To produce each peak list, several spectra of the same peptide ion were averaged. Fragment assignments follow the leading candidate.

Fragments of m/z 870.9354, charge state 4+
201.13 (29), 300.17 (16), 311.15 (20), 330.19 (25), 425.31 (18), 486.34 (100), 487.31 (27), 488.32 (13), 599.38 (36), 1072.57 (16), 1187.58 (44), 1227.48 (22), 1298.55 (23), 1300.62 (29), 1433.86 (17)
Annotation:
m/z 486.34: y4
m/z 599.38: y5 +L
m/z 300.17: y5++
m/z 1072.57: y10
m/z 1187.58: y11 +N[Deamidated]
m/z 1300.62: y12 +L
m/z 330.19: b3 +ITD
m/z 1298.55: b24++
m/z 487.31: y4 isotope
Proposed peptides:
* ITDEMLMSASETLAQYSPLVLN[Deamidated]GEGMVLPELK (0.60)
* other (0.40)

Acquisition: Sample origin: Escherichia coli. The experiment used HCD for fragmentation. The fragment scans are low resolution (about ±0.5 m/z).